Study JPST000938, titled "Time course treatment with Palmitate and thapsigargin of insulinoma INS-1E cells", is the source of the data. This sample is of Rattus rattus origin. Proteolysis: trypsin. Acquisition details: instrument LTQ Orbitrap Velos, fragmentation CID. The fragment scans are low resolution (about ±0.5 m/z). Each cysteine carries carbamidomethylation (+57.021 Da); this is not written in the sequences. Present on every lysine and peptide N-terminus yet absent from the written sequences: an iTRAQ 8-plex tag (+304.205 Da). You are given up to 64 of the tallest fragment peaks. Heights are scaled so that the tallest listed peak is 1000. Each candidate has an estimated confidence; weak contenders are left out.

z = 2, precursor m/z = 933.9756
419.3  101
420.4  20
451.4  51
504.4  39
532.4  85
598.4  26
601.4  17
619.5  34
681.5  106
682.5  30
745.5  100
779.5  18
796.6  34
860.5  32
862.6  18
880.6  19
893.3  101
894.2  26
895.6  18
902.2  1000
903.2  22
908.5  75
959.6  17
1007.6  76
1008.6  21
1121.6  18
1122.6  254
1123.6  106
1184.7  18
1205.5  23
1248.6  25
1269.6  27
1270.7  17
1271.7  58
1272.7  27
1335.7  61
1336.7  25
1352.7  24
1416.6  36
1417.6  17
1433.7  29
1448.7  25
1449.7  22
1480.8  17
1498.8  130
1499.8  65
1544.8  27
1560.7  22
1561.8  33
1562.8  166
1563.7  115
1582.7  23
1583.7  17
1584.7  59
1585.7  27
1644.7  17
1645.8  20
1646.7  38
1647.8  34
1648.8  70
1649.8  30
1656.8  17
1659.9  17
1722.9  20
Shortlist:
- NISCEVDM(+15.99)FK, probability 0.99
Modified residues: oxidation on M8
Molecular formula: C66[13C]14H131N19[15N]2O25S2
Mass error: -5.9 ppm
Share of listed intensity explained: 34%
Cleavages seen: 9 of 9
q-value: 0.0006
Source protein: Polyribonucleotide nucleotidyltransferase 1, mitochondrial (Pnpt1, G3V6G7)
Neutral mass: 1865.937 Da
Residues the ladder does not order: none
Peaks accounted for: b1 (419.3); b1 13C (420.4); y1 (451.4); a2 (504.4); b2 (532.4); y2 (598.4); b3-H2O (601.4); b3 (619.5); y3 (745.5); b4 (779.5); y4 (860.5); b5 (908.5); b6 (1007.6); b6 13C (1008.6); b7 (1122.6); b7 13C (1123.6); y7 (1248.6); b8 (1269.6); b8 13C (1270.7); y8 (1335.7); y8 13C (1336.7); b9 (1416.6); b9 13C (1417.6); y9 (1448.7); y9 13C (1449.7)